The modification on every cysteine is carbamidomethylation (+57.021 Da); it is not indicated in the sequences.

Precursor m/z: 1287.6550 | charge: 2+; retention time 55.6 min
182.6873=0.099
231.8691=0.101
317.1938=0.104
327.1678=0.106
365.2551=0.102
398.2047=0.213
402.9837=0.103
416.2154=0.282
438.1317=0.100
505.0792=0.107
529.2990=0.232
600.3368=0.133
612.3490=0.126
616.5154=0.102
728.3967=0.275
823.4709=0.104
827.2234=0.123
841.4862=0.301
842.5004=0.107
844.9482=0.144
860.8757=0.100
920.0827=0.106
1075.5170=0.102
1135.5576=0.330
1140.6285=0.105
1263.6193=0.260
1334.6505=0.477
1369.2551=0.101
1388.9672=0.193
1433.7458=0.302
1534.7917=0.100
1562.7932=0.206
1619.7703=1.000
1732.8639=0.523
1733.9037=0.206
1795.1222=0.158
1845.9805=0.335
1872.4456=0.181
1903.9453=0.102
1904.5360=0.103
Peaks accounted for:
1619.7703,y16
1732.8639,y17
1334.6505,y13
1135.5576,y11
841.4862,b9
416.2154,b5
728.3967,b8
1263.6193,y12
529.2990,b6
398.2047,b5-H2O
600.3368,b7
327.1678,b4-H2O
1140.6285,b12
317.1938,y3
823.4709,b9-H2O
Hits:
  AVSSAIAQLLGEVAQGNENYAGIAAR via the M+1 peak: 90%
PTMs: none
Cleavages seen: 11 of 25
Source protein: Talin-1 (TLN1, Q9Y490)

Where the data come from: The sample material stems from Homo sapiens. Digestion enzyme: trypsin. Frag. method: HCD.